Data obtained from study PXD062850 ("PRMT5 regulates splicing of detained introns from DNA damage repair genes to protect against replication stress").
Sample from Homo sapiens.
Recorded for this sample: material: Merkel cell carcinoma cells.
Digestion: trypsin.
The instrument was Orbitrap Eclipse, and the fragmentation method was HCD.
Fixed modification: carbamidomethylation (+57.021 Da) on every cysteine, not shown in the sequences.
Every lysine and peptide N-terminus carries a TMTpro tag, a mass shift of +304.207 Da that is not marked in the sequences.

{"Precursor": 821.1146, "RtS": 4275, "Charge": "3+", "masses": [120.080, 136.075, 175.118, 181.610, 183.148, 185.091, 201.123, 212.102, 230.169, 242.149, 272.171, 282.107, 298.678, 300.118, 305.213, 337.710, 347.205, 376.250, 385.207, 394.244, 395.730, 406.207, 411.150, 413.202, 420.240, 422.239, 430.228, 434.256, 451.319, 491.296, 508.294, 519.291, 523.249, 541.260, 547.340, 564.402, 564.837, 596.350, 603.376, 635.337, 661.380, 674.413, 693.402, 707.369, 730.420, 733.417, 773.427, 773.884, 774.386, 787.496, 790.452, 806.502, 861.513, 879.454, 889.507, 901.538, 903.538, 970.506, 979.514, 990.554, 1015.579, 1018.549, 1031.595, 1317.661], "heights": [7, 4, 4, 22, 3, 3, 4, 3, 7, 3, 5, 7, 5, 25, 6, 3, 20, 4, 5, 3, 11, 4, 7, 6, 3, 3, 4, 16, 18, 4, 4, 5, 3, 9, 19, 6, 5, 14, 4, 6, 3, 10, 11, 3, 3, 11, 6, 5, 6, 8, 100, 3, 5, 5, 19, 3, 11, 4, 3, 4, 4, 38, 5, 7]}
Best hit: EIWGVEPSDLQIPPPNIPR (99%)
Modified residues: only the fixed ones | Elemental formula: C107[13C]7H178N26[15N]2O32 | Explained intensity: 50% | Backbone bonds with an ion: 13 of 18 | Taxon: Homo sapiens | Order not shown by the fragments: G4-V5, P7-D9, P15-I17
Fragment annotation: y(1) (175.12), int(PS) (185.09), int(PN) (212.10), int(LQ) (242.15), y(2) (272.17), int(PSD-H2O) (282.11), y(5) 2+ (298.68), int(PSD) (300.12), tag ion (305.21), y(6) 2+ (347.21), y(7) 2+ (395.73), int(PPPN) (406.21), int(VEPS) (413.20), int(PPNI) (422.24), b(1) (434.26), int(PPPNI) (519.29), int(PSDLQ) (541.26), b(2) (547.34), y(5) (596.35), y(6) (693.40), b(3) (733.42), y(7)-NH3 (773.43), a(5) (861.51), b(5) (889.51), y(8) (903.54), a(6) (990.55), b(6) (1018.55), y(9) (1031.60), b(9) (1317.66)